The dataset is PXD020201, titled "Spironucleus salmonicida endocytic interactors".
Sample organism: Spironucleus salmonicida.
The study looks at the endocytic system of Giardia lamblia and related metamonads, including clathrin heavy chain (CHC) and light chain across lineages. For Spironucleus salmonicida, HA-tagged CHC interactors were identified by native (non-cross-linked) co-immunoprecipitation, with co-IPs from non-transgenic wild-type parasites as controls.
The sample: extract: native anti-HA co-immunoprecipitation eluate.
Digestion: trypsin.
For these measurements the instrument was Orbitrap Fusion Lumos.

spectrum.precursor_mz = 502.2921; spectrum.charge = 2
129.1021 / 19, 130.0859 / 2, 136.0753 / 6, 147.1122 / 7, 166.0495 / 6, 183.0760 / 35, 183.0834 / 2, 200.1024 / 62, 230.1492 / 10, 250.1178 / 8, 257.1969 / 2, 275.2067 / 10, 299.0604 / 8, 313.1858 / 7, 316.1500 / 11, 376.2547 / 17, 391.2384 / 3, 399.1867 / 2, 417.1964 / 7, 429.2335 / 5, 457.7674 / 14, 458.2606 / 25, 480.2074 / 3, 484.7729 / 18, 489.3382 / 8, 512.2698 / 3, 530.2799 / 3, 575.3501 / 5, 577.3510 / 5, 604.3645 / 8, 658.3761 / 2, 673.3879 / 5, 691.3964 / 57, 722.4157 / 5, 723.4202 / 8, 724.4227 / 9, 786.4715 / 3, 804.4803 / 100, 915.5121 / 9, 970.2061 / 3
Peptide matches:
- AQLSDITKK | 99%
Modified residues: none
Elemental formula: C43H78N12O15
Precursor mass error: -1.3 ppm
Explained intensity: 81%
Species: Spironucleus salmonicida
Order not shown by the fragments: A1-Q2
Peak annotations: 147.11 y1; 275.21 y2; 376.25 y3; 489.34 y4; 604.36 y5; 691.40 y6; 804.48 y7; 200.10 b2; 313.19 b3; 129.10 y1-H2O; 130.09 y1-NH3; 257.20 y2-H2O; 673.39 y6-H2O; 786.47 y7-H2O; 915.51 y8-NH3; 457.77 y8-H2O++; 458.26 y8-NH3++; 183.08 b2-NH3; 230.15 int. TK; 316.15 int. LSD; 417.20 int. SDIT; 429.23 int. LSDI